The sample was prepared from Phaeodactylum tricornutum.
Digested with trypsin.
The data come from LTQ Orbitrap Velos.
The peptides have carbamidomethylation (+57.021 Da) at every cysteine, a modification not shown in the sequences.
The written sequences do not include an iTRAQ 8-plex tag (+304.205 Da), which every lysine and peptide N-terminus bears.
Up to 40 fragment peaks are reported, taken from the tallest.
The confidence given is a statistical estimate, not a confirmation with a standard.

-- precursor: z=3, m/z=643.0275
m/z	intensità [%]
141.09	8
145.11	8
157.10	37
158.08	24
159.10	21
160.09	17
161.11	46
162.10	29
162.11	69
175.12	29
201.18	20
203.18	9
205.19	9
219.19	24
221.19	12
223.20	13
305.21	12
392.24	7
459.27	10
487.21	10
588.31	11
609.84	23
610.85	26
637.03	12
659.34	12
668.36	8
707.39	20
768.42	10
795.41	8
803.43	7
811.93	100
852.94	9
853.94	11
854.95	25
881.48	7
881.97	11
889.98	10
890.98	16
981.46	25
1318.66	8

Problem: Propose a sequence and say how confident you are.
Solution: STVDEKAEAAAAR, secure, 99%

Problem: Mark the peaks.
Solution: 175.12 [y1], 392.24 [b1], 459.27 [y5], 588.31 [y6], 610.85 [y9++], 637.03 [prec-H2O+++], 659.34 [y7], 668.36 [y10++], 707.39 [b4], 768.42 [y12++]

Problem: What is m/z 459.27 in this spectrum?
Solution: At m/z 459.27 the ion is y5, which denotes the last 5 residues (AAAAR), charge 1+.

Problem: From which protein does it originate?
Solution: ATP synthase subunit b (PHATR_43841, B5Y4I1), residues 331 to 343.

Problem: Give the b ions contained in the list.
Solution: b1 and b4.

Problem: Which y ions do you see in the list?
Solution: y1, y5, y6, y7, y9, y10 and y12.